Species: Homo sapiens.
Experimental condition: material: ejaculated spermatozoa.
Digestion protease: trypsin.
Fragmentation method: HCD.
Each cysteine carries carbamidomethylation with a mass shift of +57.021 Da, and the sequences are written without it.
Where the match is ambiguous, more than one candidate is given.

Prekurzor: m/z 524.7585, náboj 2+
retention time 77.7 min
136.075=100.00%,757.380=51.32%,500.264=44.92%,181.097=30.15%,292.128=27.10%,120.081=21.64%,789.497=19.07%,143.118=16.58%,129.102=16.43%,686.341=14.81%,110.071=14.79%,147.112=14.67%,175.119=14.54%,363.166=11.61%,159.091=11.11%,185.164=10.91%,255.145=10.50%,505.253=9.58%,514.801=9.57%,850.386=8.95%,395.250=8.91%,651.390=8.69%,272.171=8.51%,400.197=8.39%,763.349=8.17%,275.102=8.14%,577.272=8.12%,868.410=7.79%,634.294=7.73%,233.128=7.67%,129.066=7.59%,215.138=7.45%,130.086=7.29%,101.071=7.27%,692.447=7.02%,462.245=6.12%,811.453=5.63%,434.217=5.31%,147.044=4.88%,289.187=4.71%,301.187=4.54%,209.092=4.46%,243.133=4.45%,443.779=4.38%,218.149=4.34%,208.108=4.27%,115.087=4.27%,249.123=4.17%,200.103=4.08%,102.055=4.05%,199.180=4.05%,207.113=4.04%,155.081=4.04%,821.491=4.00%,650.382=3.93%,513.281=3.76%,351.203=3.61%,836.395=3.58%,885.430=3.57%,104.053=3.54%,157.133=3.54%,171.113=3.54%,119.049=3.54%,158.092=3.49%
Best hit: YQAWPMPR [probable]
PTMs: none | Molecular formula: C49H69N13O11S | Calculated monoisotopic mass: 1047.4960 Da | Error: +6.1 ppm | Organism: Homo sapiens | Order not fixed by the main ion series: P5-M6
Annotated peaks:
mz,ion
101.071,imm Q
104.053,imm M
136.075,imm Y
158.092,y1-NH3+
159.091,imm W
175.119,y1+
200.103,internal-QA
255.145,y2-NH3+
272.171,y2+
275.102,b2-NH3+
292.128,b2+
363.166,b3+
500.264,y4+
686.341,y5+
757.380,y6+
868.410,y7-NH3+
885.430,y7+